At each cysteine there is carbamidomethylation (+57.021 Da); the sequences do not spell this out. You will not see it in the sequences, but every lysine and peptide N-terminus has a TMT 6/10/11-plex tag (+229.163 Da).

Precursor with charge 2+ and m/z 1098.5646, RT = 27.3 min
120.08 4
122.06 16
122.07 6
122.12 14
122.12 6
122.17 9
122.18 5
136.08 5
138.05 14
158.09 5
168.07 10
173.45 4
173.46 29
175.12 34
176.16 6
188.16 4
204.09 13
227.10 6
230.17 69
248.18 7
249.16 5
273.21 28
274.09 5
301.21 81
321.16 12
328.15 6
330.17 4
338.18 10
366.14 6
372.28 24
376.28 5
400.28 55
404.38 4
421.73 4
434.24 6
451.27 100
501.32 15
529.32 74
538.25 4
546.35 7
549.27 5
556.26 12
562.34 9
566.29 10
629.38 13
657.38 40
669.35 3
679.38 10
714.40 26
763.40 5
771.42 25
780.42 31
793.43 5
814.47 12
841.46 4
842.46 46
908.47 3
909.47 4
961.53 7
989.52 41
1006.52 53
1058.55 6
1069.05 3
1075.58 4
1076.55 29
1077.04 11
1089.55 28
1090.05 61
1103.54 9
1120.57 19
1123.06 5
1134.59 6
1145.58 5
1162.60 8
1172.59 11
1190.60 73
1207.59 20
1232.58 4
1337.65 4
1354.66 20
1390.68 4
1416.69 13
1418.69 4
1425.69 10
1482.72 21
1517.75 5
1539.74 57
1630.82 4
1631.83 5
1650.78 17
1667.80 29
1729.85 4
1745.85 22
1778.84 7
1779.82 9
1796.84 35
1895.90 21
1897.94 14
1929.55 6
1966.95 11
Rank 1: AVEQGGAFSNPETLDLYR, probability 99%
Theoretical neutral mass: 2195.1062 Da; Error: +3.9 ppm; Matched intensity: 83%; Protein's organism: Homo sapiens; Order not fixed by the main ion series: none
Ion assignments: 120.08 (imm. F) | 136.08 (imm. Y) | 158.09 (y1-NH3) | 175.12 (y1) | 227.10 (internal PE) | 230.17 (intact tag) | 273.21 (a1) | 301.21 (b1) | 321.16 (y2-NH3) | 328.15 (internal PET) | 330.17 (internal TLD) | 338.18 (y2) | 372.28 (a2) | 400.28 (b2) | 434.24 (y3-NH3) | 451.27 (y3) | 501.32 (a3) | 529.32 (b3) | 549.27 (y4-NH3) | 556.26 (internal PETLD) | 566.29 (y4) | 629.38 (a4) | 657.38 (b4) | 669.35 (internal PETLDL) | 679.38 (y5) | 714.40 (b5) | 763.40 (y6-NH3) | 771.42 (b6) | 780.42 (y6) | 842.46 (b7) | 909.47 (y7) | 961.53 (a8) | 989.52 (b8) | 1006.52 (y8) | 1058.55 (b9-H2O) | 1076.55 (b9) | 1089.55 (parent-H2O^2) | 1090.05 (parent-NH3^2) | 1103.54 (y9-NH3) | 1120.57 (y9) | 1162.60 (a10) | 1172.59 (b10-H2O) | 1190.60 (b10) | 1207.59 (y10) | 1354.66 (y11) | 1416.69 (b12) | 1425.69 (y12) | 1482.72 (y13) | 1517.75 (b13) | 1539.74 (y14) | 1630.82 (b14) | 1631.83 (b14 iso1) | 1650.78 (y15-NH3) | 1667.80 (y15) | 1745.85 (b15) | 1778.84 (y16-H2O) | 1779.82 (y16-NH3) | 1796.84 (y16) | 1895.90 (y17)

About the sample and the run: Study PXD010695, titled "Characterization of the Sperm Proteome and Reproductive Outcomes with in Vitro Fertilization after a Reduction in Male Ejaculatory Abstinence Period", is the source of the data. This sample is of Homo sapiens origin. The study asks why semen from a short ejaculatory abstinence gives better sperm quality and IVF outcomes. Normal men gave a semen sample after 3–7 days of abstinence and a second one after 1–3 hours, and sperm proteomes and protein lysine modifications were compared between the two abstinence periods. Conditions of this sample: material: sperm from semen; clinical group: normal. Digestion of the proteins employed trypsin. Mass spectrometer Orbitrap Fusion, fragmentation HCD.